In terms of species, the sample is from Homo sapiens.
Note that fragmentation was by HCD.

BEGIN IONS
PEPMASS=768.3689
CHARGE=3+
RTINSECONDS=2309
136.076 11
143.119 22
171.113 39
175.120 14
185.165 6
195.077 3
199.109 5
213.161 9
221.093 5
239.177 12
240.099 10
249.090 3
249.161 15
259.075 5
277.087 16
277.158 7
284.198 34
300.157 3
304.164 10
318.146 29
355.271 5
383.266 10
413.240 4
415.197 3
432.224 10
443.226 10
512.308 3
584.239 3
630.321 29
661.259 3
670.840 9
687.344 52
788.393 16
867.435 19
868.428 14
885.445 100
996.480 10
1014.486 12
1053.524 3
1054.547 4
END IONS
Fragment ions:
m/z 175.12: y1+ +R
m/z 304.16: y2+ +E
m/z 432.22: y3+ +Q
m/z 630.32: y5+ +PT
m/z 687.34: y6+ +G
m/z 788.39: y7+ +T
m/z 885.45: y8+ +P
m/z 443.23: y8++
m/z 1014.49: y9+ +E
m/z 171.11: b2+ +AV
m/z 284.20: b3+ +L
m/z 383.27: b4+ +V
m/z 512.31: b5+ +E
m/z 415.20: y3-NH3+
m/z 867.44: y8-H2O+
m/z 868.43: y8-NH3+
m/z 996.48: y9-H2O+
m/z 1053.52: b10-H2O+
m/z 143.12: a2+
m/z 355.27: a4+
m/z 185.17: int(VL-CO)
m/z 199.11: int(PT)
m/z 213.16: int(VL)
m/z 249.09: int(M(ox)E-CO)
m/z 259.08: int(M(ox)E-H2O)
m/z 277.09: int(M(ox)E)
First choice: AVLVEQQTDSAM(ox)EPTGPTQER (confidence 99%)
Elemental formula: C94H155N27O38S
Monoisotopic mass: 2302.0747 Da
Mass error: +4.4 ppm
Intensity explained: 80%
Protein match: Guanine nucleotide-binding protein-like 1 (GNL1, P36915)